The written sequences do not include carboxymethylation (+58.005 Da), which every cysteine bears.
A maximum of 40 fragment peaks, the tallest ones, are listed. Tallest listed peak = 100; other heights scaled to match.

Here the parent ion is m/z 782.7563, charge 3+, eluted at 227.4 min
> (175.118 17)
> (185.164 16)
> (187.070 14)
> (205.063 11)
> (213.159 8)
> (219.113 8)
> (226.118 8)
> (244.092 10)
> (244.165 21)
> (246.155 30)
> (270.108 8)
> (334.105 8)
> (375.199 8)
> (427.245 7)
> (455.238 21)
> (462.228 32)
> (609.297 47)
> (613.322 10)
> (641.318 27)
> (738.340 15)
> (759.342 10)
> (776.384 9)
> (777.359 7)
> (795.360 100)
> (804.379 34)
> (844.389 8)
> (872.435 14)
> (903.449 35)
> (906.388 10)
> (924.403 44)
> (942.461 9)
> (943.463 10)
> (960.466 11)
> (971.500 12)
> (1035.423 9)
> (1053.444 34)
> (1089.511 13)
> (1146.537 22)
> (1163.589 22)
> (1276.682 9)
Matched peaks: a2 185.164, b2 213.159, y2 244.165, y8 872.435, y9 971.500, b11 1163.589, b12 1276.682
Proposed sequence: VLGLQDTITAELVVIEDAAEPK + a sodium ion in place of a proton (+21.982 Da) (site open)
Estimated probability: 0.40
Other contenders: other, 0.60
Measured neutral mass: 2345.247 Da

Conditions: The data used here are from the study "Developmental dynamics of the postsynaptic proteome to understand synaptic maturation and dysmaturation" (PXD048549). Species in the dataset: Callithrix jacchus and Mus musculus. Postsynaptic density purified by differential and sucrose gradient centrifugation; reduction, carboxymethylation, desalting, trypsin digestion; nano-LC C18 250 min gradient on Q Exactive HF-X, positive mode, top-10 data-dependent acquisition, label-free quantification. The sample: health: normal; time: adult; extract: postsynaptic density fraction. Peptides were produced with trypsin as the protease. For these measurements the instrument was Q Exactive HF-X and fragmentation was done by HCD.